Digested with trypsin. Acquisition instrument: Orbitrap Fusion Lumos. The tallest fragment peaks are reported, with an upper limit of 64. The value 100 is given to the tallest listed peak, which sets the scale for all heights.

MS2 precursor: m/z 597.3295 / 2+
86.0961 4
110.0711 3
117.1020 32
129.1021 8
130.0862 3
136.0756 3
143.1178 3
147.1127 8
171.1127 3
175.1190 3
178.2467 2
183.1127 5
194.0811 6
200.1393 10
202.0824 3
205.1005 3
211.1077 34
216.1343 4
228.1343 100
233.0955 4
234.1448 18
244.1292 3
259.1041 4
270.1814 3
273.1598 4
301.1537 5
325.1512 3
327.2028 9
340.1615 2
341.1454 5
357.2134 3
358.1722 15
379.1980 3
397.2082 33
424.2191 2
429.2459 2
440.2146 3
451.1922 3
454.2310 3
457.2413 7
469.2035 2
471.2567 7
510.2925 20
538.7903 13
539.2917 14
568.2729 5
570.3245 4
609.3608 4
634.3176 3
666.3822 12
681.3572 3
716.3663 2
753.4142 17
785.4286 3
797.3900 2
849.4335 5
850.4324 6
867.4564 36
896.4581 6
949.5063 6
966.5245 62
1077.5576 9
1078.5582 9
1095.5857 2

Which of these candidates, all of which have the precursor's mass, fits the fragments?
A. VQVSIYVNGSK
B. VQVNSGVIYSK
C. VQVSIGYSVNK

Candidate B, VQVNSGVIYSK.

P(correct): 99%
Annotated peaks: 147.1127: y1, 234.1448: y2, 397.2082: y3, 510.2925: y4, 609.3608: y5, 666.3822: y6, 753.4142: y7, 867.4564: y8, 966.5245: y9, 228.1343: b2, 327.2028: b3, 129.1021: y1-H2O, 130.0862: y1-NH3, 216.1343: y2-H2O, 379.1980: y3-H2O, 850.4324: y8-NH3, 949.5063: y9-NH3, 1077.5576: y10-NH3, 538.7903: y10-H2O²⁺, 211.1077: b2-NH3, 424.2191: b4-NH3, 568.2729: b6-NH3, 200.1393: a2, 202.0824: int NS, 244.1292: int SGV, 259.1041: int NSG, 270.1814: int GVI, 357.2134: int SGVI, 358.1722: int VNSG, 86.0961: L/I immonium, 136.0756: Y immonium, 539.2917: y10-H2O²⁺ 13C, 1078.5582: y10-NH3 13C